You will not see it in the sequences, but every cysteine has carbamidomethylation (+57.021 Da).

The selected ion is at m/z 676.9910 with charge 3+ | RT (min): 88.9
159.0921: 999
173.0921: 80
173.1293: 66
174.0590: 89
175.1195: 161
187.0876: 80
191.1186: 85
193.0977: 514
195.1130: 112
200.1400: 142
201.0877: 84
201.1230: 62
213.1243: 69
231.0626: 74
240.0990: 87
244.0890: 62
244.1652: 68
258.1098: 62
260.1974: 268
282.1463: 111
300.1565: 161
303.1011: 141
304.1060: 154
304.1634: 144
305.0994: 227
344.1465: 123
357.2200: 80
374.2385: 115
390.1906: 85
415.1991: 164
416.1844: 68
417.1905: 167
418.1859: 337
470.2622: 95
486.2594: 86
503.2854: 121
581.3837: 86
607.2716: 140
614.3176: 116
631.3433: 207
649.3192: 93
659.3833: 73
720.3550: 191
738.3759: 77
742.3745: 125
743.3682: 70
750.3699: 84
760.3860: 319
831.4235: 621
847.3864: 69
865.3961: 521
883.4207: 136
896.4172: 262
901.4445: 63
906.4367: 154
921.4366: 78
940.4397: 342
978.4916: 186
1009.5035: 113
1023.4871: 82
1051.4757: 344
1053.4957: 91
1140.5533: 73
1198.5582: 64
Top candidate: KLDEYTDWFAEQENIK
Reliability: secure, 99%
Modifications: none | Calculated monoisotopic mass: 2027.9476 Da | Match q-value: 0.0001 | Protein match: CRAL-TRIO domain-containing protein (A0A8R2AJ51) | Position in protein: 262-277
Ions assigned: 159.0921 immonium W, 173.0921 internal-AE-CO, 201.0877 internal-AE, 240.0990 internal-EQ-H2O, 258.1098 internal-EQ, 260.1974 y2, 374.2385 y3, 486.2594 b4, 503.2854 y4, 614.3176 y5-NH3, 631.3433 y5, 649.3192 b5, 742.3745 y6-H2O, 750.3699 b6, 760.3860 y6, 831.4235 y7, 847.3864 b7-H2O, 865.3961 b7, 978.4916 y8, 1023.4871 a8, 1051.4757 b8

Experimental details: The analysed material came from Bombyx mori. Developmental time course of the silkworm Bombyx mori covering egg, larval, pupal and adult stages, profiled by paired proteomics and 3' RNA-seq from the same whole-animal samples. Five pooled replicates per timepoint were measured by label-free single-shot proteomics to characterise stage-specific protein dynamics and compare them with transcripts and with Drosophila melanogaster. Digested with trypsin. Note that the data were acquired on Orbitrap Exploris 480 with HCD fragmentation.